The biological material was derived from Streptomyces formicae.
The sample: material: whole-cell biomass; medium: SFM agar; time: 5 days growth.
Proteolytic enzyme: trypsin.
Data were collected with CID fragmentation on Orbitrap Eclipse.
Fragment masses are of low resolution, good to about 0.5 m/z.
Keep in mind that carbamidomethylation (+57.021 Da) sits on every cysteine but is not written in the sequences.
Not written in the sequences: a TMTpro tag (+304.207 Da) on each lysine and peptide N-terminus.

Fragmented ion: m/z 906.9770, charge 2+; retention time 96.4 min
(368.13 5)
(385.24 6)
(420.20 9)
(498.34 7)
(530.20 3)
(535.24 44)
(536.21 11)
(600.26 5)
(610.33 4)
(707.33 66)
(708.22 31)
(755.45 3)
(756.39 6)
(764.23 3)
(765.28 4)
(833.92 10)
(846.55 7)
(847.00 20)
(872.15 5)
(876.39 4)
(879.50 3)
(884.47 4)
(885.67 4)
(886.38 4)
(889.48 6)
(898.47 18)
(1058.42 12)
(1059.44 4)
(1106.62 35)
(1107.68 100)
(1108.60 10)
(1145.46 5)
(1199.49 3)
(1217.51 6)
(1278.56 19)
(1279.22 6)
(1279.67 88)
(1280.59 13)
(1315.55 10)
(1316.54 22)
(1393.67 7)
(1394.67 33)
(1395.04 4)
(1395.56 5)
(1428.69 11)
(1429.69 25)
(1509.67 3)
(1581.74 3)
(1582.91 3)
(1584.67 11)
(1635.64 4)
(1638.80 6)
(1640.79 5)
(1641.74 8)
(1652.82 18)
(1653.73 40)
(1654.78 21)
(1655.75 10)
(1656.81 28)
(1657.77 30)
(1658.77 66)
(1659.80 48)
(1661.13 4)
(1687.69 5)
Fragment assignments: y3+ 385.24 | y4+ 498.34 | y7+ 755.45 | y10+ 1106.62 | y12+ 1278.56 | y13+ 1393.67 | b1+ 420.20 | b2+ 535.24 | b4+ 707.33 | b5+ 764.23 | b7+ 1058.42 | b8+ 1145.46 | b10+ 1315.55 | b11+ 1428.69 | b13+ 1638.80 | y3-NH3+ 368.13 | y8-H2O+ 884.47 | b9-NH3+ 1199.49 | b2+ M+1 536.21 | b4+ M+1 708.22 | b7+ M+1 1059.44
Hits: {"DDGDGFFSAVLPLR": "confident"}
Calculated monoisotopic mass: 1811.9379 Da | Error: +0.9 ppm | Share of listed intensity explained: 29% | Bonds covered: 9 of 13 | Organism: Streptomyces formicae | Measured neutral mass: 1811.939 Da | Stretches of unproven order: G3-D4, A9-V10, P12-L13